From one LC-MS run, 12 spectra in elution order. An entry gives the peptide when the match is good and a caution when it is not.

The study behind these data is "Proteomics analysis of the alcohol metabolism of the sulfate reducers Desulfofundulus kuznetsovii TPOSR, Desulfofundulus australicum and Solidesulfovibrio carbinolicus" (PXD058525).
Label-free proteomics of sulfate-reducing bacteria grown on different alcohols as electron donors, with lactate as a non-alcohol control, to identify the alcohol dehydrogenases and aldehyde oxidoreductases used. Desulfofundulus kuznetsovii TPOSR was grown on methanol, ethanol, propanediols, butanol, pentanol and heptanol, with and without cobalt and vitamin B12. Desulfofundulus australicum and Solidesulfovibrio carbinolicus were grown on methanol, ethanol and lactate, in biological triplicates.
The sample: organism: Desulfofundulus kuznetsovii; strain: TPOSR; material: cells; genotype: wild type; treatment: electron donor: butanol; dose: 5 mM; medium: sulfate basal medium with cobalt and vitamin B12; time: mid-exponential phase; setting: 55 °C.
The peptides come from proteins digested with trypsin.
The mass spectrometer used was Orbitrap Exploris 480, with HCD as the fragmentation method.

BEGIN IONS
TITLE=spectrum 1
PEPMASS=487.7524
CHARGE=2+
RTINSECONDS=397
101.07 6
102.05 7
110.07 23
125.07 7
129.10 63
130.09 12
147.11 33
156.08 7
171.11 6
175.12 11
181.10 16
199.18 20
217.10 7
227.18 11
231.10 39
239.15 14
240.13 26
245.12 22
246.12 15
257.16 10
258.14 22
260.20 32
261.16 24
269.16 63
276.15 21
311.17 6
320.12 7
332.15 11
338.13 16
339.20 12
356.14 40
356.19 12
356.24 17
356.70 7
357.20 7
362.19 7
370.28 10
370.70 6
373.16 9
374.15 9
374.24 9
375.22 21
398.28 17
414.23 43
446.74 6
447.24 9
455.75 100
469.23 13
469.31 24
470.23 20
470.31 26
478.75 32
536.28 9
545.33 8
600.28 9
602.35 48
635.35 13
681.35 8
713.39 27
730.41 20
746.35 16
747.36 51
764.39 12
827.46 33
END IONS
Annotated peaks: 147.11 y(1) +K; 276.15 y(2) +E; 375.22 y(3) +V; 545.33 y(5) +GI; 602.35 y(6) +G; 730.41 y(7) +Q; 827.46 y(8) +P; 414.23 y(8)++; 373.16 b(3) +M(+15.99)PQ; 600.28 b(6) +GGI; 129.10 y(1)-H2O; 130.09 y(1)-NH3; 258.14 y(2)-H2O; 713.39 y(7)-NH3; 356.70 y(7)-H2O++; 181.10 b(2)-CH4SO; 536.28 b(6)-CH4SO; 635.35 b(7)-CH4SO; 764.39 b(8)-CH4SO; 217.10 a(2); 455.75 p-CH4SO++; 478.75 p-H2O++; 356.19 internal-QGGI; 101.07 imm(Q); 102.05 imm(E)
Shortlist:
* M(+15.99)PQGGIVEK (0.99)

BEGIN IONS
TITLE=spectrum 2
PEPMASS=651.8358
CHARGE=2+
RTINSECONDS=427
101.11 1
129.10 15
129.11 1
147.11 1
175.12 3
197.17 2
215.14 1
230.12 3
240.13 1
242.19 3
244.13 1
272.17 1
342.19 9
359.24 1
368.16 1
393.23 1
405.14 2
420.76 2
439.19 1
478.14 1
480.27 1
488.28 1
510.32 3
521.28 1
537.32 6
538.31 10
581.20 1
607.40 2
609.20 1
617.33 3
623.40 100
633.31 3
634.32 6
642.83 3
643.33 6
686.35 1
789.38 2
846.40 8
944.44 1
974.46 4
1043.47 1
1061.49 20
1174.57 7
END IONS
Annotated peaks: 175.12 y(1) +R; 359.24 y(3) +AL; 488.28 y(4) +E; 617.33 y(5) +E; 789.38 y(7) +GD; 846.40 y(8) +G; 974.46 y(9) +Q; 1061.49 y(10) +S; 1174.57 y(11) +L; 242.19 b(2) +KL; 686.35 b(7); 944.44 b(9) +EE; 1043.47 y(10)-H2O; 101.11 a(1); 642.83 p-H2O++; 643.33 p-NH3++; 129.11 imm(R)
Shortlist:
* KLSQGGDEEALR (0.99)

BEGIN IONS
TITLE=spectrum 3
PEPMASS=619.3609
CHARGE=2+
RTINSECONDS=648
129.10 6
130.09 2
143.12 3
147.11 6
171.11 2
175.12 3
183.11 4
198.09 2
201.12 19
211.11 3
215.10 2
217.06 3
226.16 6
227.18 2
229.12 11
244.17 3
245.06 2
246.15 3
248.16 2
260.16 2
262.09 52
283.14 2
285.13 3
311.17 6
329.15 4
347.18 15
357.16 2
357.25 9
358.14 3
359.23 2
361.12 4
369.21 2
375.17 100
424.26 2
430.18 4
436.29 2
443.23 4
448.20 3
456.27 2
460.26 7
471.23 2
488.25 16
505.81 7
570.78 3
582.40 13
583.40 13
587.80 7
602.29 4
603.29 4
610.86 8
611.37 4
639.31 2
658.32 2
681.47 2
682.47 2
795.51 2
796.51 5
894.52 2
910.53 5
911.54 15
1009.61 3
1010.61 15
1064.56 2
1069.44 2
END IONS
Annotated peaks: 147.11 y(1) +K; 357.25 y(3) +PI; 582.40 y(5) +PK; 681.47 y(6) +V; 795.51 y(7) +N; 910.53 y(8) +D; 1009.61 y(9) +V; 229.12 b(2) +EV; 129.10 y(1)-H2O; 130.09 y(1)-NH3; 211.11 b(2)-H2O; 201.12 a(2)
Shortlist:
* EVVDNVPKPIK (0.98)

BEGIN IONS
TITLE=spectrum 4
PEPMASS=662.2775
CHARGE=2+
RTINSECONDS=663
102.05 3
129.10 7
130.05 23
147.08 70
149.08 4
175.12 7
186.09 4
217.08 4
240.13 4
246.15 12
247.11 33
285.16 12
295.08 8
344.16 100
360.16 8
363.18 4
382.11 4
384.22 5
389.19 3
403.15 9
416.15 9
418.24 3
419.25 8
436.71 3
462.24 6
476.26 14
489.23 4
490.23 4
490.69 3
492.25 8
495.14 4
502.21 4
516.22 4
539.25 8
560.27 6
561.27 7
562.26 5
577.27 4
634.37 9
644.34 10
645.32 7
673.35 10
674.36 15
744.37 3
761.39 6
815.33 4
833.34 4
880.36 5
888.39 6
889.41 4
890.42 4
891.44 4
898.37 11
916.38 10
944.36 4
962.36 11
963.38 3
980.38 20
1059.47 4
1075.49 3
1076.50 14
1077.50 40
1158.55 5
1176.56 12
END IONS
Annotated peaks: 247.11 y(2) +PM; 344.16 y(3) +P; 360.16 b(7)++; 833.34 b(9) +GG; 980.38 b(10) +M(+15.99); 490.69 b(10)++; 240.13 b(2)-H2O; 815.33 b(9)-H2O; 916.38 b(10)-CH4SO; 962.36 b(10)-H2O; 102.05 a(1)
Shortlist:
* EKDTGMGGGM(+15.99)PPM (0.90)

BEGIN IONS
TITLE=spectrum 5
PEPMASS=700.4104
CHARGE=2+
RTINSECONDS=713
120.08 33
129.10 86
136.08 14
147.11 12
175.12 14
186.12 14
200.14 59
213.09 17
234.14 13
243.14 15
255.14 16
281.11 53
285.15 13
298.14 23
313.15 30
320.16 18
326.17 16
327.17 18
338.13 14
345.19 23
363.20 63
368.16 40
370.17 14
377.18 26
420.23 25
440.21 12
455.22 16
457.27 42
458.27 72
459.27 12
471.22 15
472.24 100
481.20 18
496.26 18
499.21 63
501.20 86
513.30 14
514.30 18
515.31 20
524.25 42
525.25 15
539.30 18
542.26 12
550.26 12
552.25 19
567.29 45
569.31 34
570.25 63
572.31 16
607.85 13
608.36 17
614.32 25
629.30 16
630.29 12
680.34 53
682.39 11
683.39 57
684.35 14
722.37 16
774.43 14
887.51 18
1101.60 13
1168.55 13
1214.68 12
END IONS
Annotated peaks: 147.11 y(1) +K; 774.43 y(6); 887.51 y(7) +I; 1101.60 y(9) +DV; 1214.68 y(10) +L; 607.85 y(10)++; 186.12 b(2) +GK; 513.30 b(5) +LDV; 129.10 y(1)-H2O; 629.30 y(5)-NH3; 608.36 b(6)-H2O
Shortlist:
* GKLDVIKEEQIK (0.90)

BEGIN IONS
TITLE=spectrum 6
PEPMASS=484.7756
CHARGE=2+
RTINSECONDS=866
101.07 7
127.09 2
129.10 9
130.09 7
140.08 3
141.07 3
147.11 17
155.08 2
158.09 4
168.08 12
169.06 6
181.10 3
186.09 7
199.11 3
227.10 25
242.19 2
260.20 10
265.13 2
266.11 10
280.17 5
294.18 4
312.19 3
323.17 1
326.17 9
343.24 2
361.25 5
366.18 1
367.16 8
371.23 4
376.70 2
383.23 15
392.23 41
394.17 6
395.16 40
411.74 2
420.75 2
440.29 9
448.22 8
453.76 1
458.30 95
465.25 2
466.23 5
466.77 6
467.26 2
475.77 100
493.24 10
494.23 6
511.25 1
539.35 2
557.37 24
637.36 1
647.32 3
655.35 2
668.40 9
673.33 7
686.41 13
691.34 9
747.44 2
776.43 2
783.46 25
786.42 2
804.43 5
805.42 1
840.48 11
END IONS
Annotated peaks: 147.11 y(1) +K; 260.20 y(2) +L; 361.25 y(3) +T; 458.30 y(4) +P; 557.37 y(5) +V; 686.41 y(6) +E; 783.46 y(7) +P; 392.23 y(7)++; 840.48 y(8) +G; 420.75 y(8)++; 186.09 b(2) +QG; 511.25 b(5) +PEV; 129.10 y(1)-H2O; 130.09 y(1)-NH3; 242.19 y(2)-H2O; 343.24 y(3)-H2O; 440.29 y(4)-H2O; 539.35 y(5)-H2O; 668.40 y(6)-H2O; 383.23 y(7)-H2O++; 411.74 y(8)-H2O++; 168.08 b(2)-H2O; 169.06 b(2)-NH3; 265.13 b(3)-H2O; 266.11 b(3)-NH3; 394.17 b(4)-H2O; 395.16 b(4)-NH3; 493.24 b(5)-H2O; 494.23 b(5)-NH3; 691.34 b(7)-H2O; 804.43 b(8)-H2O; 101.07 a(1); 158.09 a(2); 475.77 p-H2O++; 127.09 internal-GP-CO; 155.08 internal-GP; 181.10 internal-PT-H2O; 199.11 internal-PT; 227.10 internal-PE; 294.18 internal-PTL-H2O; 312.19 internal-PTL; 326.17 internal-PEV; 637.36 internal-PEVPTL
Shortlist:
* QGPEVPTLK (0.99)

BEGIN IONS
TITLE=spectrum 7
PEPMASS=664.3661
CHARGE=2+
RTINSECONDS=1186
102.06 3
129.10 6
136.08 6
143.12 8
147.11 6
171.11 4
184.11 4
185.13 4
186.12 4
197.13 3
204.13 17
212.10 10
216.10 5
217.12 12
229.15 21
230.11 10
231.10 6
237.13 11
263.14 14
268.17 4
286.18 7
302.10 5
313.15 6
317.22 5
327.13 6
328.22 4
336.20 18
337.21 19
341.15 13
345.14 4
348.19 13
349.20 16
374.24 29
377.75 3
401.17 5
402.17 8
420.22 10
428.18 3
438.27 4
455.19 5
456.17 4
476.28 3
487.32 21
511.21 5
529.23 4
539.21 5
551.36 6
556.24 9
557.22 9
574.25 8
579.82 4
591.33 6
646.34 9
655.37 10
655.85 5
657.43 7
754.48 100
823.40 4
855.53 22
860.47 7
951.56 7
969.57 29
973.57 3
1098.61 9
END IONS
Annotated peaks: 147.11 y(1) +K; 204.13 y(2) +G; 317.22 y(3) +L; 374.24 y(4) +G; 487.32 y(5) +I; 657.43 y(7) +GI; 754.48 y(8) +P; 377.75 y(8)++; 855.53 y(9) +T; 969.57 y(10) +N; 1098.61 y(11) +E; 230.11 b(3) +AGT; 574.25 b(6) +ENT; 129.10 y(1)-H2O; 186.12 y(2)-H2O; 951.56 y(10)-H2O; 476.28 y(10)-H2O++; 591.33 y(12)-H2O++; 212.10 b(3)-H2O; 341.15 b(4)-H2O; 455.19 b(5)-H2O; 456.17 b(5)-NH3; 556.24 b(6)-H2O; 557.22 b(6)-NH3; 823.40 b(9)-H2O; 655.37 p-H2O++; 655.85 p-NH3++; 143.12 internal-GI-CO; 171.11 internal-GI; 216.10 internal-NT; 231.10 internal-TE; 268.17 internal-PGI; 313.15 internal-NTP; 327.13 internal-TEN-H2O; 345.14 internal-TEN; 438.27 internal-PGIIG; 102.06 imm(E)
Shortlist:
* AGTENTPGIIGLGK (0.99)

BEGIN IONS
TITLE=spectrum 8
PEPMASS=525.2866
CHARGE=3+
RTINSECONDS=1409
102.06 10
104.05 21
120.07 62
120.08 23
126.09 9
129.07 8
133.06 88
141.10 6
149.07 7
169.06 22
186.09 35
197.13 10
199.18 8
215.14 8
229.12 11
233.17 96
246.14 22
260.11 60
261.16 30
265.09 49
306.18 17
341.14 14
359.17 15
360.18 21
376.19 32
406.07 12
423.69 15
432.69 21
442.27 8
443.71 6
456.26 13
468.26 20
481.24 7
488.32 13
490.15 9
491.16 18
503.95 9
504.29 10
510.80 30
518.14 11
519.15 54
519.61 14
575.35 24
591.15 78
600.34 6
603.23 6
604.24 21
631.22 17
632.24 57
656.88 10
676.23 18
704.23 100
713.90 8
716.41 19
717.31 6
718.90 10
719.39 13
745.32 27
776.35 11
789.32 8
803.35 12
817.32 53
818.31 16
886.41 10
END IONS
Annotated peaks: 488.32 y(4); 575.35 y(5) +S; 600.34 y(10)++; 656.88 y(11)++ +L; 713.90 y(12)++ +N; 886.41 b(7); 443.71 b(7)++; 503.95 p-CH4SO+++; 519.61 p-NH3+++; 102.06 imm(E); 104.05 imm(M); 504.29 p-CH4SO+++ 13C
Shortlist:
* M(+15.99)NLRPEEISSIIR (0.90)

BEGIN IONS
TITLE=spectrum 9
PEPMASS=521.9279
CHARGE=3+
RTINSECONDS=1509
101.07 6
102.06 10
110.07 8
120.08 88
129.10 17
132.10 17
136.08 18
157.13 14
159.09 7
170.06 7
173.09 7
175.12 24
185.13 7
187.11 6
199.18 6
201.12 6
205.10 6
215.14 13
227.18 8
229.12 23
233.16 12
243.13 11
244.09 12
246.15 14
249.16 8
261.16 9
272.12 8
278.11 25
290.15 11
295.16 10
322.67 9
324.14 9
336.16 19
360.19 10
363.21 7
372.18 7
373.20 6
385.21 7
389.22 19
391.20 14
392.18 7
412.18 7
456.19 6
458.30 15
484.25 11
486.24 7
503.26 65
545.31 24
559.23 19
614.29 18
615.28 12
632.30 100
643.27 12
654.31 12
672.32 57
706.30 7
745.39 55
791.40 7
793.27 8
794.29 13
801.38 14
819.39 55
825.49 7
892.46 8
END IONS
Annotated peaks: 175.12 y(1) +R; 290.15 y(2) +D; 389.22 y(3) +V; 503.26 y(4) +N; 632.30 y(5) +E; 745.39 y(6) +L; 373.20 y(6)++; 892.46 y(7) +F; 559.23 b(5); 672.32 b(6) +L; 819.39 b(7) +F; 486.24 y(4)-NH3; 614.29 y(5)-H2O; 615.28 y(5)-NH3; 412.18 b(4)-H2O; 654.31 b(6)-H2O; 801.38 b(7)-H2O; 791.40 a(7); 215.14 internal-EL-CO; 233.16 internal-LF-CO; 243.13 internal-EL; 244.09 internal-EN; 261.16 internal-LF; 372.18 internal-EEL; 102.06 imm(E); 120.08 imm(F)
Shortlist:
* DGKEELFLENVDR (0.99)

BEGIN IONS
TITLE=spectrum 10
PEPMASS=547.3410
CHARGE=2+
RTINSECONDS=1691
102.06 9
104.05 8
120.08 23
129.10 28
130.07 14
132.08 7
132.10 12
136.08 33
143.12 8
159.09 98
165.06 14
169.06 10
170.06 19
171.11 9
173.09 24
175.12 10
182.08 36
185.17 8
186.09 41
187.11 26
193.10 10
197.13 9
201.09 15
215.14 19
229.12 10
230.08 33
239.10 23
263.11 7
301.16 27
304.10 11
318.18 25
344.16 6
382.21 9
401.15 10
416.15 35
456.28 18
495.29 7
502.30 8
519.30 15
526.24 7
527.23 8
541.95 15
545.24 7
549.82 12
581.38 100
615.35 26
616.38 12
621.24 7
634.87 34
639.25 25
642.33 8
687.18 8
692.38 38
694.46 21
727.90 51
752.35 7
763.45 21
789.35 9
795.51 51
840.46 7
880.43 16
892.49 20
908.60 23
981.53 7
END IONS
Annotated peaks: 175.12 y(1) +R; 581.38 y(5); 694.46 y(6) +L; 795.51 y(7) +T; 908.60 y(8) +I; 186.09 b(2) +GQ; 169.06 b(2)-NH3; 382.21 b(4)-H2O; 495.29 b(5)-H2O; 456.28 internal-QITL
Shortlist:
* GQITLPLPVR (0.99)

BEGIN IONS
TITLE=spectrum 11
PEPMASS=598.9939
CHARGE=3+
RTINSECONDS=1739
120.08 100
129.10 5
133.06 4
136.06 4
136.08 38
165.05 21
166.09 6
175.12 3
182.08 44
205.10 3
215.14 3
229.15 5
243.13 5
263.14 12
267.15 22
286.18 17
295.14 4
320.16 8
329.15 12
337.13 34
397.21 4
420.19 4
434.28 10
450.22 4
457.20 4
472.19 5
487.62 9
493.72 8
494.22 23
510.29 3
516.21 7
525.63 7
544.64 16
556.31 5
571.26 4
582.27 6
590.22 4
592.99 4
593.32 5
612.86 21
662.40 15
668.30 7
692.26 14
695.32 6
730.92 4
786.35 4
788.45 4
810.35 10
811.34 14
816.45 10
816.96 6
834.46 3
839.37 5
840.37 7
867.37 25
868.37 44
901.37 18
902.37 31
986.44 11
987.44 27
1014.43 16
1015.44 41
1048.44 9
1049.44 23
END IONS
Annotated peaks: 175.12 y(1) +R; 434.28 y(8)++; 556.31 y(10)++ +ED; 612.86 y(11)++ +I; 662.40 y(12)++ +V; 730.92 y(13)++ +H; 525.63 y(15)+++ +GG; 816.45 y(16)++ +G; 544.64 y(16)+++; 472.19 b(5); 571.26 b(6) +V; 592.99 p-H2O+++; 593.32 p-NH3+++; 136.08 imm(Y)
Shortlist:
* YGGGHVIEDLVAGRPVR (0.90)

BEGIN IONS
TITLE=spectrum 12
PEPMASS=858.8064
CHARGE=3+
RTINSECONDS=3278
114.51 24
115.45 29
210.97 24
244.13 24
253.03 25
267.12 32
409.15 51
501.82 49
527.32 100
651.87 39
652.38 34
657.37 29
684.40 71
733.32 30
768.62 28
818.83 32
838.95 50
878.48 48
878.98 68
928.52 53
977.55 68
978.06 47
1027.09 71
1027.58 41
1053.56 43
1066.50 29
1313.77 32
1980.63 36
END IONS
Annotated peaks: 657.37 y(11)++; 878.48 y(17)++; 977.55 y(19)++ +VV; 1027.09 y(20)++ +V; 409.15 b(3) +MYN; 267.12 a(2); 878.98 y(17)++ 13C
Shortlist:
* MYNIVVVGASGAVGQEILKVLEER (0.60)